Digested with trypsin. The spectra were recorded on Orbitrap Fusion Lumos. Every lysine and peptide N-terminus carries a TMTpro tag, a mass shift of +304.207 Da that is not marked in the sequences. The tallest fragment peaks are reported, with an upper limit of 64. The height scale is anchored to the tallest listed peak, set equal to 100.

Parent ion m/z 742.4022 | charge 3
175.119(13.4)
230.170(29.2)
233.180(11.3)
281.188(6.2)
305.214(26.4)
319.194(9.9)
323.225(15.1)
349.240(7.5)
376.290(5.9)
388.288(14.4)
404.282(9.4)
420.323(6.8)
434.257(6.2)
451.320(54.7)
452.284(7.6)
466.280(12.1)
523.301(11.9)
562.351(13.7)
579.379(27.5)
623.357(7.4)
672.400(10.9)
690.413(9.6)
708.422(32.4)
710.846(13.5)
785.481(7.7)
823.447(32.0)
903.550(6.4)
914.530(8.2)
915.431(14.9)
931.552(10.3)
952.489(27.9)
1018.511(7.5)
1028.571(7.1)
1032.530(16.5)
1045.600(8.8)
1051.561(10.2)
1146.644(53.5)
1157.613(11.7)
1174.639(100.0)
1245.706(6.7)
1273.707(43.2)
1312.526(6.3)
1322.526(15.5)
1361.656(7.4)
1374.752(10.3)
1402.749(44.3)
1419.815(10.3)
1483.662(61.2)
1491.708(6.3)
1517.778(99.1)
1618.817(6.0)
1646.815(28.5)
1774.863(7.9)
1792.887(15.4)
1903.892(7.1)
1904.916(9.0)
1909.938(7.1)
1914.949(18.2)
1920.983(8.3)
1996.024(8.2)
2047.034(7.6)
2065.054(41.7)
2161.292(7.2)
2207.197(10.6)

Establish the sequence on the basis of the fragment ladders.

For precursor m/z 742.4022 and charge 3+: neutral mass 2224.185 Da.

We read the y series from the C-terminus, starting from water plus a proton (19.018):
y1 451.320: +432.302 = K(+304.21)
y2 579.379: +128.059 = Q
y3 708.422: +129.043 = E
y4 823.447: +115.025 = a gap consistent with D
y5 952.489: +129.042 = E
y6 1051.561: +99.072 = V
Step from the final y ion to the whole peptide (MH+): 1173.63 = an unresolved gap

b ladder, read from the N-terminal end, beginning with a proton (1.007):
b1 404.282: +403.275 = V with the terminal +304.21
b 931.552: +527.270 = an unresolved gap
b 1045.600: +114.048 = N
b 1174.639: +129.039 = E
b 1273.707: +99.068 = V
b 1402.749: +129.042 = E
b 1517.778: +115.029 = a gap consistent with D
b 1646.815: +129.037 = E
b 1774.863: +128.048 = Q
The gap from the last b ion to the whole peptide (MH+, less water) is 432.32, which corresponds to K(+304.21)

These singly charged ions give only part of the sequence: V[527.270 Da]NEVE[115.029 Da]EQK.

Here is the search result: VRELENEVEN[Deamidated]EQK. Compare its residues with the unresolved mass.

Gap 527.270 -> RELE (527.270)
Gap 115.029 -> N[Deamidated] (115.027)
Total: 2224.183 Da calculated, 2224.185 Da from the precursor.

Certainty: 99%
Annotation: y1 (451.320) | y2 (579.379) | y3 (708.422) | y4 (823.447) | y5 (952.489) | y6 (1051.561) | b1 (404.282) | b5 (931.552) | b5++ (466.280) | b6 (1045.600) | b6++ (523.301) | b7 (1174.639) | b8 (1273.707) | b9 (1402.749) | b10 (1517.778) | b11 (1646.815) | b12 (1774.863) | y2-NH3 (562.351) | y3-H2O (690.413) | b3-NH3 (672.400) | b4-NH3 (785.481) | b5-NH3 (914.530) | b6-NH3 (1028.571) | b7-NH3 (1157.613) | a1 (376.290) | a7 (1146.644) | a8 (1245.706) | a9 (1374.752) | a11 (1618.817) | whole tag (305.214)